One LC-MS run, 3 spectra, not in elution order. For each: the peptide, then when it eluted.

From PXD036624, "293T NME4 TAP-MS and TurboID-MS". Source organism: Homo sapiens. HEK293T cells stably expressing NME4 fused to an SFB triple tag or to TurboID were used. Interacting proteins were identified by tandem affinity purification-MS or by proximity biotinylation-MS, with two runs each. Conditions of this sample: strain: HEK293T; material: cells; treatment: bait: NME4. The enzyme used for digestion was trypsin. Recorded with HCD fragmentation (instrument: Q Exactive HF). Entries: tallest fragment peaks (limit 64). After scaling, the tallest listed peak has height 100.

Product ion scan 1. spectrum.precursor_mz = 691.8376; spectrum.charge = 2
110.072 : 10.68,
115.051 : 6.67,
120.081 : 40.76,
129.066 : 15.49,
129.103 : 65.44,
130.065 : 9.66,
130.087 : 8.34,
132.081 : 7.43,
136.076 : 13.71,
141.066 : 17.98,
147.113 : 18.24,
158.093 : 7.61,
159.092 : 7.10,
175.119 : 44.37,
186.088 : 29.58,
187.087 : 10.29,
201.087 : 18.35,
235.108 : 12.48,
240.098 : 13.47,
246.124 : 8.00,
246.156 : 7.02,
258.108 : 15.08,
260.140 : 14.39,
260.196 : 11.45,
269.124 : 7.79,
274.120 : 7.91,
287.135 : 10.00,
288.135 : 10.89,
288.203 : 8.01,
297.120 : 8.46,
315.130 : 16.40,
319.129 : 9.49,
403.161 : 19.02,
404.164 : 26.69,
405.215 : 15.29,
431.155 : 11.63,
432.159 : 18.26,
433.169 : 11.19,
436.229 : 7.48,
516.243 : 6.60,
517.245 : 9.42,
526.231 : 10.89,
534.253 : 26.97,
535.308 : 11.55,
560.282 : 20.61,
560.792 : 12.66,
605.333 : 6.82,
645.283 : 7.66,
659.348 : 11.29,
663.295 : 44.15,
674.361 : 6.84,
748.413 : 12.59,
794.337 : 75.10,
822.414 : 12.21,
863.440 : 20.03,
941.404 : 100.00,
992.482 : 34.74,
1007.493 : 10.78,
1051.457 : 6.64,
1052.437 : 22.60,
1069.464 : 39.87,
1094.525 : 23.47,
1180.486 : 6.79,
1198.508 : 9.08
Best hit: DFKEN[+0.9840]NVVFNR
Assignment confidence: 0.95
Peak assignments: 120.081 (imm. F), 158.093 (y1-17), 175.119 (y1), 235.108 (a2), 436.229 (y3), 560.792 (y9^2), 748.413 (y6), 863.440 (y7), 992.482 (y8), 1094.525 (b9)
Elution time: 23.4 minutes

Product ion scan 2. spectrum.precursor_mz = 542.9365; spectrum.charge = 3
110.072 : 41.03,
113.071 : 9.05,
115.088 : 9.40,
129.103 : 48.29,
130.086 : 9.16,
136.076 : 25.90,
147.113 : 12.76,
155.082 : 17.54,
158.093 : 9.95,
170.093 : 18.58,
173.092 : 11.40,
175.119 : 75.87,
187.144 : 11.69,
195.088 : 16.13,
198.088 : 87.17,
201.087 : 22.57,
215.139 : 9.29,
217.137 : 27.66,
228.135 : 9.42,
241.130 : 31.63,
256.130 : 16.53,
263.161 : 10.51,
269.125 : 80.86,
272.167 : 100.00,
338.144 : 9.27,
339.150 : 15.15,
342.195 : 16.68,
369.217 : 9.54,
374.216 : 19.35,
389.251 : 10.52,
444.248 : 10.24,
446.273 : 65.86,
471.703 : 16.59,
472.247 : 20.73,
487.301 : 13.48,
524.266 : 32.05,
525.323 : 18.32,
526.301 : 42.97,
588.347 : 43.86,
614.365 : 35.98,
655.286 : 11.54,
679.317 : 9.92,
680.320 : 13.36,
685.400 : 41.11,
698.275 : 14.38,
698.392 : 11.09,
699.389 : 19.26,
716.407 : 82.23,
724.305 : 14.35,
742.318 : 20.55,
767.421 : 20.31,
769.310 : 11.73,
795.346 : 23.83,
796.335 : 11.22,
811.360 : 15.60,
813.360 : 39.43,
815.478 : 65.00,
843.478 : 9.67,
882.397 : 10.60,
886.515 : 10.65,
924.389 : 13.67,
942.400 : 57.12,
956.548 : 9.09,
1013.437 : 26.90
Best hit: MIGHTDSAEAAPGTIR
Assignment confidence: 0.99
Peak assignments: 110.072 (imm. H), 155.082 (int. PG), 158.093 (y1-17), 173.092 (int. AE-28), 175.119 (y1), 187.144 (int. TI-28), 195.088 (int. GH), 201.087 (int. AE), 215.139 (int. TI), 217.137 (a2), 256.130 (int. PGT), 263.161 (y5-18^2), 272.167 (y5^2), 389.251 (y3), 446.273 (y4), 471.703 (b9^2), 526.301 (y5-17), 614.365 (y6), 655.286 (b6), 685.400 (y7), 724.305 (b7-18), 742.318 (b7), 795.346 (b8-18), 813.360 (b8), 924.389 (b9-18), 942.400 (b9), 1013.437 (b10)
Elution time: 14.7 minutes

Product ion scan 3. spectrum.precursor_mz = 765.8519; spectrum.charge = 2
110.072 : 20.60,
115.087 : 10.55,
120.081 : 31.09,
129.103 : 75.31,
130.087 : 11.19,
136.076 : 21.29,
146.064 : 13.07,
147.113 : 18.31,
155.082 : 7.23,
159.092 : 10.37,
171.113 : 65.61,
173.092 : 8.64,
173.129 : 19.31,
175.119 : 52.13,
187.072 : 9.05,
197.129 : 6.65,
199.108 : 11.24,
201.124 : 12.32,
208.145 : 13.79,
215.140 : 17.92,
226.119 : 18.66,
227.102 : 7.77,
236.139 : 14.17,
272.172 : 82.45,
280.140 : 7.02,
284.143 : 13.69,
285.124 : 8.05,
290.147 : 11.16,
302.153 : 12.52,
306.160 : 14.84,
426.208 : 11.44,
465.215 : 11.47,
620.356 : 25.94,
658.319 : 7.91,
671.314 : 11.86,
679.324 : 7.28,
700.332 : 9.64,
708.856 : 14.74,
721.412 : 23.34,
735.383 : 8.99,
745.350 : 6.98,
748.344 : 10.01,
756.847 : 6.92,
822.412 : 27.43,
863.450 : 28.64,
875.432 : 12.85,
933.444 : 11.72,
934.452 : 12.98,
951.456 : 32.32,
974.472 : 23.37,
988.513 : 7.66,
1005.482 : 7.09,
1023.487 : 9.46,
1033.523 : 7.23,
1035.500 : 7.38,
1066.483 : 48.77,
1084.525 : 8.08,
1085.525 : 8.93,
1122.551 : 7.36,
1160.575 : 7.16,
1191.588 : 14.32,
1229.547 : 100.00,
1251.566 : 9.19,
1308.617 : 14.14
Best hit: [+26.0157]-M[+15.9949]KYDESDNAFIR
Assignment confidence: 0.90
Peak assignments: 120.081 (imm. F), 136.076 (imm. Y), 146.064 (a1), 175.119 (y1), 284.143 (b2-18), 285.124 (b2-17), 302.153 (b2), 465.215 (b3), 620.356 (y5), 679.324 (y11^2), 735.383 (y6), 756.847 (p-18^2), 822.412 (y7), 933.444 (y8-18), 934.452 (y8-18 iso1), 951.456 (y8), 1066.483 (y9), 1229.547 (y10)
Elution time: 30.1 minutes